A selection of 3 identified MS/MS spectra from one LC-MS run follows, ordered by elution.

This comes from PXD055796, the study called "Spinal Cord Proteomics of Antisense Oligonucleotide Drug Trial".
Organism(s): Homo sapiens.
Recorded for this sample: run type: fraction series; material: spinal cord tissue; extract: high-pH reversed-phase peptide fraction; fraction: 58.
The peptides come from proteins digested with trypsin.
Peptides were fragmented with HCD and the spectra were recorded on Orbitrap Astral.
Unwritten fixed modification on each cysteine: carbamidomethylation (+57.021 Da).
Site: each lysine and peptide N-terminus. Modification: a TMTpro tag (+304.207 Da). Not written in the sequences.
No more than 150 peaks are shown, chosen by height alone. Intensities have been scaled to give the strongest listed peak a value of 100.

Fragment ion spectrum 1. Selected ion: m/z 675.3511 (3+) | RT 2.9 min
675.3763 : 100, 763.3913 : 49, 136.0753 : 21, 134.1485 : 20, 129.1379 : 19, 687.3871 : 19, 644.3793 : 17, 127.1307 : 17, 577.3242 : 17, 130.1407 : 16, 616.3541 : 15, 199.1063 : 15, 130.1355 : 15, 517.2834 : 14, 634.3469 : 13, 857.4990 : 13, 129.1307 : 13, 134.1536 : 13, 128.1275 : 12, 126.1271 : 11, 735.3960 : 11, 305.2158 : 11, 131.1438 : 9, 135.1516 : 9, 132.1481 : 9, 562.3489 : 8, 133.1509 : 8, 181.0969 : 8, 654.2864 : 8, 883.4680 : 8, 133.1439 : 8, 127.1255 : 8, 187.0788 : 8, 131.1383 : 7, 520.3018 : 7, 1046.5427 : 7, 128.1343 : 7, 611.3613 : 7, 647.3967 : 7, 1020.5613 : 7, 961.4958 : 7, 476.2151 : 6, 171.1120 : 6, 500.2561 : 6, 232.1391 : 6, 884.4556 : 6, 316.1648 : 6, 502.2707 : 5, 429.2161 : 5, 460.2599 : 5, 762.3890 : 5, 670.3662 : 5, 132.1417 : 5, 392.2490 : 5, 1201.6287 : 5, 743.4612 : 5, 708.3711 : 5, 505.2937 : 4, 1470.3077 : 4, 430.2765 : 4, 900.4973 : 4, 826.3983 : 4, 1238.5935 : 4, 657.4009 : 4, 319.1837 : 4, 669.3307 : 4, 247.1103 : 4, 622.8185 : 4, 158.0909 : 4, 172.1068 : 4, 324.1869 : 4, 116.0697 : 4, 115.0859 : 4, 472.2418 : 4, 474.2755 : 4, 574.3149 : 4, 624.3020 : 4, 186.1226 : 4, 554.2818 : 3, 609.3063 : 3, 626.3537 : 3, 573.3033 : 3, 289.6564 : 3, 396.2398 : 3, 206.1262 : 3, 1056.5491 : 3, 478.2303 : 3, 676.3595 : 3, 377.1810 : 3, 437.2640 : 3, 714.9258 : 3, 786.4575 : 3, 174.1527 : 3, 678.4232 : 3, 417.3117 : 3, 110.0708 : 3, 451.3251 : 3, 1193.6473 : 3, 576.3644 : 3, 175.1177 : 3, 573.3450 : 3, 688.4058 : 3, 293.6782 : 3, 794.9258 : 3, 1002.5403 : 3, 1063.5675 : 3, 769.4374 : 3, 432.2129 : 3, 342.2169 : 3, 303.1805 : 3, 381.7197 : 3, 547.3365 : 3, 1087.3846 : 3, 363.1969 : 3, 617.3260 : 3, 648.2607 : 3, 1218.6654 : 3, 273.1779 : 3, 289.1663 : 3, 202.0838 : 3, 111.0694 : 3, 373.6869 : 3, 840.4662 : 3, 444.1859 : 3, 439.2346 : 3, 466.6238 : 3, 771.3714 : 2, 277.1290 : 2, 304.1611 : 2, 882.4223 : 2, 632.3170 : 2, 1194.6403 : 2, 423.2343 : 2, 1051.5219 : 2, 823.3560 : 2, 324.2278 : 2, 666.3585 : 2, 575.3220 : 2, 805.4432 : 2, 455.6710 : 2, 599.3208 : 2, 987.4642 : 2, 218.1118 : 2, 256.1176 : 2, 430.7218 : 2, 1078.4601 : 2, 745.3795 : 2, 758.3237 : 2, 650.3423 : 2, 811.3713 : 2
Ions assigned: 126.13 is reporter ion; 127.13 is reporter ion; 127.13 is reporter ion; 128.13 is reporter ion; 128.13 is reporter ion; 129.13 is reporter ion; 129.14 is reporter ion; 130.14 is reporter ion; 130.14 is reporter ion; 131.14 is reporter ion; 131.14 is reporter ion; 132.14 is reporter ion; 132.15 is reporter ion; 133.14 is reporter ion; 133.15 is reporter ion; 134.15 is reporter ion; 134.15 is reporter ion; 135.15 is reporter ion; 136.08 is imm(Y); 158.09 is y1-17; 171.11 is internal VA; 175.12 is y1; 181.10 is internal PT-18; 199.11 is internal PT; 232.14 is y2; 303.18 is y3; 305.22 is whole tag; 377.18 is internal YNV; 392.25 is b1; 460.26 is y4; 476.22 is internal PTYN; 478.23 is internal TYNV; 500.26 is y5-17; 517.28 is y5; 520.30 is b2; 577.32 is b3; 599.32 is y6-17; 616.35 is y6; 617.33 is b4-17; 622.82 is y12-17(2+); 634.35 is b4; 670.37 is y7-17; 687.39 is y7; 735.40 is a5; 745.38 is b5-18; 763.39 is b5; 769.44 is y8-17; 786.46 is y8; 883.47 is y9-17; 900.50 is y9; 961.50 is b7; 1046.54 is y10-17; 1063.57 is y10; 1238.59 is b9
ID: SQGGEPTYNVAVGR[Deamidated]AGR
Match probability: 90%
Matched intensity: 53%; Measured neutral mass: 2023.031 Da

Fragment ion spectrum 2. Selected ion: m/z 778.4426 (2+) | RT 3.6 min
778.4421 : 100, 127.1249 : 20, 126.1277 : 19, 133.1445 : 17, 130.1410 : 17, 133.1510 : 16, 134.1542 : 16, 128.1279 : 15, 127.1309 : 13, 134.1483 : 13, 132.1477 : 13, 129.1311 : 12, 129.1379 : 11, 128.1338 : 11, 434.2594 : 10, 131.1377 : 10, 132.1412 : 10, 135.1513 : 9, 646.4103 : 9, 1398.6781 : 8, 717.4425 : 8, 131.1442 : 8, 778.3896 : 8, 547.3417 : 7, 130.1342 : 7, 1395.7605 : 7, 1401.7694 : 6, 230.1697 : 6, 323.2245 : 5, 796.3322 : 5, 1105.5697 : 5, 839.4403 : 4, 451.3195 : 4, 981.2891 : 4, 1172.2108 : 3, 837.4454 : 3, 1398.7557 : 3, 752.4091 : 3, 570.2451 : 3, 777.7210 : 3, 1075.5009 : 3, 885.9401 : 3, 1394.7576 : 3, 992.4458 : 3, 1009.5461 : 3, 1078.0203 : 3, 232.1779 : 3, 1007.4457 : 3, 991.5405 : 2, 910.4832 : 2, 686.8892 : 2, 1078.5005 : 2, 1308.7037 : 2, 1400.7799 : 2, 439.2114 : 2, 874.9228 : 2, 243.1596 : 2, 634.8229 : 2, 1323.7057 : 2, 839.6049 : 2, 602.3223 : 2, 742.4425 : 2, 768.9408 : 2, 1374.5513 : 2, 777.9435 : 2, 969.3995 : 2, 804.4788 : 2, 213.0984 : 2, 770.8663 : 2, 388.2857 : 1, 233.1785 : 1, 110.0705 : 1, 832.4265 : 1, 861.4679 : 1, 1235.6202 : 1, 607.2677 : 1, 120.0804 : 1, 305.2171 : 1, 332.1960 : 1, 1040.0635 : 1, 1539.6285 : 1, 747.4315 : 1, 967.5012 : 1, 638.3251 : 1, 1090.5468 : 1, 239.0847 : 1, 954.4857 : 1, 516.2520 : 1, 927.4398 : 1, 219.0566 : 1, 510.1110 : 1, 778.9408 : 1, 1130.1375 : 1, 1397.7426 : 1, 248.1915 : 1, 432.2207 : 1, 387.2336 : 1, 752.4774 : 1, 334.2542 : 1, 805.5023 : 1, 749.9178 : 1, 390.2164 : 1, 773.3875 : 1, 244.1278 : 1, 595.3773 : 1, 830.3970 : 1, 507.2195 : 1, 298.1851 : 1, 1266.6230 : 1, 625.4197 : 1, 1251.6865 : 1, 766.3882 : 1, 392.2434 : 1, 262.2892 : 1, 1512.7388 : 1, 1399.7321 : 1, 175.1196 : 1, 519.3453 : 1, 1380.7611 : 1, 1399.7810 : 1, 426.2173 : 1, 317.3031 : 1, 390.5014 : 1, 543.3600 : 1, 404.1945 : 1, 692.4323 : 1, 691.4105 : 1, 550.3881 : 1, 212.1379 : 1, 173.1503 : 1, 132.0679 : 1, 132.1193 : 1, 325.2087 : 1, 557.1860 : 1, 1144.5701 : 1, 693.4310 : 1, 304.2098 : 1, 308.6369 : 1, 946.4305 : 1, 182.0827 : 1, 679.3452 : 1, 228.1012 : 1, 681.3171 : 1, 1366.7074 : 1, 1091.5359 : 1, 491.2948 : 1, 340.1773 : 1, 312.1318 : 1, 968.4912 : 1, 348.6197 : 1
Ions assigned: 126.13 is reporter ion; 127.12 is reporter ion; 127.13 is reporter ion; 128.13 is reporter ion; 128.13 is reporter ion; 129.13 is reporter ion; 129.14 is reporter ion; 130.13 is reporter ion; 130.14 is reporter ion; 131.14 is reporter ion; 131.14 is reporter ion; 132.14 is reporter ion; 132.15 is reporter ion; 133.14 is reporter ion; 133.15 is reporter ion; 134.15 is reporter ion; 134.15 is reporter ion; 135.15 is reporter ion; 305.22 is whole tag; 434.26 is b1; 451.32 is y1; 519.35 is a2; 547.34 is b2; 646.41 is b3; 717.44 is b4; 752.41 is y4; 778.44 is precursor(2+); 778.94 is precursor(2+) isotope; 804.48 is b5; 839.44 is y5; 910.48 is y6; 991.54 is y7-18; 1009.55 is y7; 1105.57 is b8
ID: ELVASGEN[Deamidated]K
Match probability: 95%
Matched intensity: 68%; Measured neutral mass: 1554.871 Da

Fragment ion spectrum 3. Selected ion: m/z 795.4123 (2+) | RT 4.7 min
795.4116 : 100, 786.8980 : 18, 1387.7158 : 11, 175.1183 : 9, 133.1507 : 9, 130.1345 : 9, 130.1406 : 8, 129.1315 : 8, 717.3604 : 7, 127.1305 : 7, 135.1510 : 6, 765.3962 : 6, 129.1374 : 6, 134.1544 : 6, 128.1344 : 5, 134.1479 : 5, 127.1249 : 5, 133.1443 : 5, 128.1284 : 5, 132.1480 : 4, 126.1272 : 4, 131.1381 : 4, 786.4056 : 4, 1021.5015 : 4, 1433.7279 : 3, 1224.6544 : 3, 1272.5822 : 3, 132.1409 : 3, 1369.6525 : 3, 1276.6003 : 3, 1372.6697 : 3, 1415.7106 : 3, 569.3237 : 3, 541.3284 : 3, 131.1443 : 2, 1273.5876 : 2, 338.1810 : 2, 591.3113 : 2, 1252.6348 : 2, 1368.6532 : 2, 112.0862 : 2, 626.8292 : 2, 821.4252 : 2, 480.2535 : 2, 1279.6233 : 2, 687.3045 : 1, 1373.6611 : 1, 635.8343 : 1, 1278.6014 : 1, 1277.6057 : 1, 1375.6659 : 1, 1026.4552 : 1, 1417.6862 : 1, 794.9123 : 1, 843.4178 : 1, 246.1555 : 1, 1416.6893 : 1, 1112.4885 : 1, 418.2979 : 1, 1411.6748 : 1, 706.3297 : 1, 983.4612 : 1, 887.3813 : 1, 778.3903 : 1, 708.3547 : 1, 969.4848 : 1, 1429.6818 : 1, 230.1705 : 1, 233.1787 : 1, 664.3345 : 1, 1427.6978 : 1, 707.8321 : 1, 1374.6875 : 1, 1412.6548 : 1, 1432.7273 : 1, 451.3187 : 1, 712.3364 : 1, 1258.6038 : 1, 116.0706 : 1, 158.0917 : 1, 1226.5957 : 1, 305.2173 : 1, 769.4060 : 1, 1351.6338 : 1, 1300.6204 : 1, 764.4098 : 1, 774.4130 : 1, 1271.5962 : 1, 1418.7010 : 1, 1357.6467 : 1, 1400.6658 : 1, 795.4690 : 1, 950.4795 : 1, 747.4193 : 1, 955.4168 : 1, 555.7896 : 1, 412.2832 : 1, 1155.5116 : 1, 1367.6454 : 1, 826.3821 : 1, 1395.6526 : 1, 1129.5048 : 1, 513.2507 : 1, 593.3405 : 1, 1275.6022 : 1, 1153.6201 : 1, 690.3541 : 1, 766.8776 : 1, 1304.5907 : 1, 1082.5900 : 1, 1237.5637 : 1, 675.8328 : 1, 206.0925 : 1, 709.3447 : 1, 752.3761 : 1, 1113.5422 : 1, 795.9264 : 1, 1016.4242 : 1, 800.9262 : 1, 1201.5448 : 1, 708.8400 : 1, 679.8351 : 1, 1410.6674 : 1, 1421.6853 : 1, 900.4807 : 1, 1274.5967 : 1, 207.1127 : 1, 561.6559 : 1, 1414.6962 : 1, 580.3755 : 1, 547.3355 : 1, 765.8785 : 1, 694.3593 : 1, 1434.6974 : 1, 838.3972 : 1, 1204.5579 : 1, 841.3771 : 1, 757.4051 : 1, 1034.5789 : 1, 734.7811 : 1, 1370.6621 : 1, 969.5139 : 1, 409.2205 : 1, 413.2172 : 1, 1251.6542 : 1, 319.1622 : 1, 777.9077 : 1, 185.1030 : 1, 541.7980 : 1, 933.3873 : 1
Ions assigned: 112.09 is imm(R-17); 126.13 is reporter ion; 127.12 is reporter ion; 127.13 is reporter ion; 128.13 is reporter ion; 128.13 is reporter ion; 129.13 is reporter ion; 129.14 is reporter ion; 130.13 is reporter ion; 130.14 is reporter ion; 131.14 is reporter ion; 131.14 is reporter ion; 132.14 is reporter ion; 132.15 is reporter ion; 133.14 is reporter ion; 133.15 is reporter ion; 134.15 is reporter ion; 134.15 is reporter ion; 135.15 is reporter ion; 158.09 is y1-17; 175.12 is y1; 338.18 is y2; 409.22 is y3; 418.30 is b1; 480.25 is y4; 541.33 is a2; 569.32 is b2; 593.34 is y5; 690.35 is y6-17; 769.41 is b4; 786.41 is precursor-18(2+); 786.90 is precursor-17(2+); 795.41 is precursor(2+); 821.43 is y7; 950.48 is y8; 1021.50 is y9; 1155.51 is y10-17; 1224.65 is a9; 1252.63 is b9; 1387.72 is a10; 1415.71 is b10
ID: LEAENNLAAYR with a sodium ion in place of a proton (+21.982 Da); the site is not settled
Match probability: 90%
Measured neutral mass: 1588.810 Da